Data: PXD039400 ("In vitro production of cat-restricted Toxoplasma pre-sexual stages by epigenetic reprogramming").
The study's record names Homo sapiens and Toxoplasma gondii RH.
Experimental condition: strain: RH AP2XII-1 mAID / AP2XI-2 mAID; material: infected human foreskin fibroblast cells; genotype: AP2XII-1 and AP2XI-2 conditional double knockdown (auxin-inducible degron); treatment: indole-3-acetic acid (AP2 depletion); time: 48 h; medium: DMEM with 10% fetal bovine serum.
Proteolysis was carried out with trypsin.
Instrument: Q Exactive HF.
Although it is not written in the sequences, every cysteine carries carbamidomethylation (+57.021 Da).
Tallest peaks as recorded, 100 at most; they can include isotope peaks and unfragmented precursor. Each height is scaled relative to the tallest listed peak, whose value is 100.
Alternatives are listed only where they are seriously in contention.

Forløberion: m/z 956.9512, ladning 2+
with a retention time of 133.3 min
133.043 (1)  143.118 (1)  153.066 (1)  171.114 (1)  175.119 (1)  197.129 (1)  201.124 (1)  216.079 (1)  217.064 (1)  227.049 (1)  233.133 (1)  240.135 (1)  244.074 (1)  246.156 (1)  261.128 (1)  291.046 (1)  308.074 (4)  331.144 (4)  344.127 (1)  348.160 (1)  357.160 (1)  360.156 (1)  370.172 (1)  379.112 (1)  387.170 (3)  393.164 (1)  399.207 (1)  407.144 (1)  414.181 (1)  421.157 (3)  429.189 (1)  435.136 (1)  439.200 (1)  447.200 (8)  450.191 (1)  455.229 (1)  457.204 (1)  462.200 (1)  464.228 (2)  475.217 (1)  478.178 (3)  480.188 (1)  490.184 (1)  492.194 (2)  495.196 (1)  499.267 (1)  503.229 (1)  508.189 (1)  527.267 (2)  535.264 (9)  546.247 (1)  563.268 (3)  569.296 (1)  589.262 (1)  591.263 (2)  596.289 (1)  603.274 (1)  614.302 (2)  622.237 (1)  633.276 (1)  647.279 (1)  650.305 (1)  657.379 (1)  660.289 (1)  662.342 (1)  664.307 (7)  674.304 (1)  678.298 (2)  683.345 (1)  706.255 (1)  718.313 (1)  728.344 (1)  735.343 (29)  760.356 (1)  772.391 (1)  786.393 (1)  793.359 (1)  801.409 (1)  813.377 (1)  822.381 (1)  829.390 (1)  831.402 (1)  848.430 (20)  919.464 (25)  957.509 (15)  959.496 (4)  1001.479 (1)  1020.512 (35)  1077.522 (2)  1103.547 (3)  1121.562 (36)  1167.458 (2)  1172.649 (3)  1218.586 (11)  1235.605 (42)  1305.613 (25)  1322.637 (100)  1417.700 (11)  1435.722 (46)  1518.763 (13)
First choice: AVCM[+15.9949]LSNTTAIAEAW[+31.9898]AR, 85%
Modifications: oxidation on M4 and dioxidation on W15
Molecular formula: C79H129N23O28S2
Error: +3.1 ppm
Share of listed intensity explained: 89%
Bonds covered: 15 of 16
Measured neutral mass: 1911.888 Da
Order taken from the database: A1-V2
Ions assigned:
- y1+, 175.119
- y2+, 246.156
- y3+, 464.228
- y4+, 535.264
- y5+, 664.307
- y6+, 735.343
- y7+, 848.430
- y8+, 919.464
- y9+, 1020.512
- y10+, 1121.562
- y11+, 1235.605
- y12+, 1322.637
- y13+, 1435.722
- b2+, 171.114
- b3+, 331.144
- b4+, 478.178
- b5+, 591.263
- b6+, 678.298
- y3-NH3+, 447.200
- y5-NH3+, 647.279
- y6-NH3+, 718.313
- y7-NH3+, 831.402
- y10-H2O+, 1103.547
- y11-NH3+, 1218.586
- y12-NH3+, 1305.613
- y13-H2O+, 1417.700
- y14-CH4SO+, 1518.763
- b4-CH4SO+, 414.181
- b5-CH4SO+, 527.267
- b6-CH4SO+, 614.302
- b6-H2O+, 660.289
- b7-CH4SO+, 728.344
- b8-CH4SO+, 829.390
- b10-CH4SO+, 1001.479
- a2+, 143.118
- a5+, 563.268
- a6+, 650.305
- int. LS, 201.124
- int. M[+15.9949]L-CO, 233.133
- int. M[+15.9949]L, 261.128
- int. CM[+15.9949], 308.074
- int. M[+15.9949]LS, 348.160
- int. VCM[+15.9949], 407.144
- int. CM[+15.9949]L, 421.157
- int. M[+15.9949]LSN, 462.200
- int. CM[+15.9949]LS, 508.189
- imm(C(cam)), 133.043